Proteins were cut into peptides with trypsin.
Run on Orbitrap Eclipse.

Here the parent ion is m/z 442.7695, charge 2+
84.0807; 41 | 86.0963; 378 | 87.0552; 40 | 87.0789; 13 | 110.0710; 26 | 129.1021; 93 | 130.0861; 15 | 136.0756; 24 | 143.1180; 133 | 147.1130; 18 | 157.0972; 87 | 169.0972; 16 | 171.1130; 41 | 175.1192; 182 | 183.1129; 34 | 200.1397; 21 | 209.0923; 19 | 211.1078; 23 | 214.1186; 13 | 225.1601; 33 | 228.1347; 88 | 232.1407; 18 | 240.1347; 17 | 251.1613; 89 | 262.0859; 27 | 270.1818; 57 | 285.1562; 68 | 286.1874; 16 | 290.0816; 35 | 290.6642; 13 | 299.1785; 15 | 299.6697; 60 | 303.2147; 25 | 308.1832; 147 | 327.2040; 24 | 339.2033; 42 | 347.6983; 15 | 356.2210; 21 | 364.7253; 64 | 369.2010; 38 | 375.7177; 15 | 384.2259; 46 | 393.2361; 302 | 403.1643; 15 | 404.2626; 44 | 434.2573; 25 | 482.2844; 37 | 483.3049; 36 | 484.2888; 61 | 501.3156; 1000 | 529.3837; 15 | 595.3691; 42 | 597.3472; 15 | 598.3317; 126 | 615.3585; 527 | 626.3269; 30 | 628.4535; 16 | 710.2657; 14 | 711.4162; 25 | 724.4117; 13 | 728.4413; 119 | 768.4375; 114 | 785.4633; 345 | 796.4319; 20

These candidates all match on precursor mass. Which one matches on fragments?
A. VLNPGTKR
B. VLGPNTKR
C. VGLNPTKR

Answer: C (VGLNPTKR). b and y ions with a match: 6 for A, 8 for B and 14 for C.

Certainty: high, 99%
Fragment annotation: y1 at 175.1192 | y2 at 303.2147 | y3 at 404.2626 | y4 at 501.3156 | y4^2 at 251.1613 | y5 at 615.3585 | y5^2 at 308.1832 | y6 at 728.4413 | y6^2 at 364.7253 | y7 at 785.4633 | y7^2 at 393.2361 | b2 at 157.0972 | b3 at 270.1818 | b4 at 384.2259 | y2-NH3 at 286.1874 | y4-H2O at 483.3049 | y4-NH3 at 484.2888 | y5-H2O at 597.3472 | y5-NH3 at 598.3317 | y5-H2O^2 at 299.1785 | y5-NH3^2 at 299.6697 | y6-NH3 at 711.4162 | y7-NH3 at 768.4375 | a2 at 129.1021 | precursor-NH3^2 at 434.2573 | int. GL-CO at 143.1180 | int. GL at 171.1130 | int. LN-CO at 200.1397 | int. LN at 228.1347 | int. GLN at 285.1562 | int. PTK at 327.2040 | immonium K-NH3 at 84.0807 | immonium L/I at 86.0963 | immonium N at 87.0552